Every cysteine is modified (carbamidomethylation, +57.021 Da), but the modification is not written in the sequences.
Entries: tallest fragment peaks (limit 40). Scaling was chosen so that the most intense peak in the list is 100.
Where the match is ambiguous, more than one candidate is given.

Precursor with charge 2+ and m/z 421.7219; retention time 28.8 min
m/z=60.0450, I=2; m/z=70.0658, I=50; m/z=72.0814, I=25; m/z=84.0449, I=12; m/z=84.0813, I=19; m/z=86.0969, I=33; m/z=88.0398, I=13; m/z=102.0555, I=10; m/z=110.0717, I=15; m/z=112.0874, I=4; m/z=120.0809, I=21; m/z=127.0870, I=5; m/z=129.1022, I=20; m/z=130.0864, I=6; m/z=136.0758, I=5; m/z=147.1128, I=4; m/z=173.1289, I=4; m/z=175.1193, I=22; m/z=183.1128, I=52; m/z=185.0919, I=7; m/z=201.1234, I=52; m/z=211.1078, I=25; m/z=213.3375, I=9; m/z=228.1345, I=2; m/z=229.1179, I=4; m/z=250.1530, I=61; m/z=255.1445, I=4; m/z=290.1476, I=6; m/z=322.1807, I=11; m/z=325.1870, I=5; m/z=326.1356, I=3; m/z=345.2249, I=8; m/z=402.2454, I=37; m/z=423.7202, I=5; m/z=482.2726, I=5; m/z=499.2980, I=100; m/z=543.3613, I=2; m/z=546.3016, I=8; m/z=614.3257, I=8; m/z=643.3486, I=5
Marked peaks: 175.12 (y1), 345.22 (y3), 402.25 (y4), 499.30 (y5), 250.15 (y5²⁺), 614.33 (y6), 229.12 (b2), 482.27 (y5-NH3), 211.11 (b2-H2O), 326.14 (b3-H2O), 102.06 (a1), 201.12 (a2), 228.13 (int. GGL), 325.19 (int. PGGL), 70.07 (Imm-P), 72.08 (Imm-V), 84.04 (Imm-E-H2O), 86.10 (Imm-L/I), 88.04 (Imm-D), 112.09 (Imm-R-NH3)
Top hit: EVDPGGLR, high
Calculated monoisotopic mass: 841.4294 Da; Source protein: dynamin GTPase (DPMN_149681, A0A9D4J4X5)

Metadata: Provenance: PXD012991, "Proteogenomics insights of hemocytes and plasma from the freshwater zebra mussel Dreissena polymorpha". The biological material was derived from Dreissena polymorpha. The digesting enzyme was trypsin. Acquisition instrument: Q Exactive.